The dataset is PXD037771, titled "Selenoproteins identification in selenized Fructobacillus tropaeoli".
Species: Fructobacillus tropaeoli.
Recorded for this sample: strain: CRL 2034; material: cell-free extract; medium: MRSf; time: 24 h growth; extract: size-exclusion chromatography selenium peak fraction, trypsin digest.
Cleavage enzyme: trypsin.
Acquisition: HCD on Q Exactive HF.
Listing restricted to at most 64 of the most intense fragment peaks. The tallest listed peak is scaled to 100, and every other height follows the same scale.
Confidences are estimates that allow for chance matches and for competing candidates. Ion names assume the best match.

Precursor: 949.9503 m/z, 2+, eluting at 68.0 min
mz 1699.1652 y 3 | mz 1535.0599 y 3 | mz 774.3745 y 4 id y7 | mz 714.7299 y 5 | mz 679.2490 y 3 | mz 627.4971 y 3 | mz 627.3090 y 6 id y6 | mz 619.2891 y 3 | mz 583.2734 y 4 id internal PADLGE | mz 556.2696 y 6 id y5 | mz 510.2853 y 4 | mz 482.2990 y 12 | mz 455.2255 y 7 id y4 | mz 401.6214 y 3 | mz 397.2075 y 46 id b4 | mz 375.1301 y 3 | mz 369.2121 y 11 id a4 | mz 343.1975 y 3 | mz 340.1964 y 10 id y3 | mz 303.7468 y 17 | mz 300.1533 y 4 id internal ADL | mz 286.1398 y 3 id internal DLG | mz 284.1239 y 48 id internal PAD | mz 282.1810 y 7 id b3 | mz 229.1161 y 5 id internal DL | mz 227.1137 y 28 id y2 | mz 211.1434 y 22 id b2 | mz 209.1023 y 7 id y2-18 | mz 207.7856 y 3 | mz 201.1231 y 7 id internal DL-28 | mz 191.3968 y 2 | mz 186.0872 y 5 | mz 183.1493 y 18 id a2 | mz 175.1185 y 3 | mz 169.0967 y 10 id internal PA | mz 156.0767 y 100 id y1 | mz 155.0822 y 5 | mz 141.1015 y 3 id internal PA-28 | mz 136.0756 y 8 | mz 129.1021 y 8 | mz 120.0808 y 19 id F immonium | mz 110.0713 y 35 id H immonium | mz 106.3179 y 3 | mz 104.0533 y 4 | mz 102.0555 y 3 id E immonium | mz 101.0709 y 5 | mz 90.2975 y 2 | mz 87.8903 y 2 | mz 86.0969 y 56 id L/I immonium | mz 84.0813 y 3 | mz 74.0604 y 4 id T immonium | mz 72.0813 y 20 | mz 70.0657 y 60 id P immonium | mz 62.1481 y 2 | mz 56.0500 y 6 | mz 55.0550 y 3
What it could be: {"LPADLGEDGWAFATDLAH": "99%"}
Chemical formula: C86H123N21O28; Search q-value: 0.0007; Specificity: one end was not made by the enzyme; Order not shown by the fragments: L1-P2, L5-A11